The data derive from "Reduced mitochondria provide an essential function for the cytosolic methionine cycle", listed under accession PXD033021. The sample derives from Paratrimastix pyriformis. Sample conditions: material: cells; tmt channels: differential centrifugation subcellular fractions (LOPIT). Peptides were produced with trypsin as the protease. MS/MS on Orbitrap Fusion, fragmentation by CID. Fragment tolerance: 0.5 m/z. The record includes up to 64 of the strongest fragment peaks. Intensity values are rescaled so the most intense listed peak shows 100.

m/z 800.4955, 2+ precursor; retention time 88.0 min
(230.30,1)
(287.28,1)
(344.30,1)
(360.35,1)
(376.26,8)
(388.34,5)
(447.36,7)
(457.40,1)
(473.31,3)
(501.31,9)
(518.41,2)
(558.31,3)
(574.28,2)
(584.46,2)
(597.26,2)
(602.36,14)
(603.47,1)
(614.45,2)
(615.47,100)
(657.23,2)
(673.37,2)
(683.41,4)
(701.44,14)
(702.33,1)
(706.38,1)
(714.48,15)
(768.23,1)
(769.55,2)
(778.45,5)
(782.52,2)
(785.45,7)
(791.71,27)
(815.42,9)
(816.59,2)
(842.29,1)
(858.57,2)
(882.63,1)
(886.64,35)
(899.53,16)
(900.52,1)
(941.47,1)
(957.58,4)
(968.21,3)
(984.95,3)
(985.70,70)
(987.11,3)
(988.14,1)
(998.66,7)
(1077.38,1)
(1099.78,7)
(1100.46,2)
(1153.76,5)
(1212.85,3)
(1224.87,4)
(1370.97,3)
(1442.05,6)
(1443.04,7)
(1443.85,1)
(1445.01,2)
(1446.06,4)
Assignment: [TMT6plex]-GTLTVNAVPAAK[TMT6plex]
Estimated probability: 0.99
Modified residues: a TMT 6/10/11-plex tag on the N-terminus and a TMT 6/10/11-plex tag on K12; Elemental formula: C66[13C]8H128N16[15N]2O20; Error: +0.2 ppm; Matched intensity: 85%; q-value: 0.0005; Cleavage: one end was not made by the enzyme; Residues the ladder does not order: G1-T2
What each peak is: 376.26 y1; 388.34 b2; 447.36 y2; 473.31 a3; 501.31 b3; 518.41 y3; 574.28 a4; 584.46 b4-H2O; 602.36 b4; 603.47 b4 isotope; 615.47 y4; 683.41 b5-H2O; 701.44 b5; 702.33 b5 isotope; 714.48 y5; 785.45 y6; 791.71 parent-H2O^2; 815.42 b6; 816.59 b6 isotope; 858.57 a7; 886.64 b7; 899.53 y7; 900.52 y7 isotope; 957.58 a8; 985.70 b8; 998.66 y8; 1099.78 y9; 1153.76 b10; 1212.85 y10; 1224.87 b11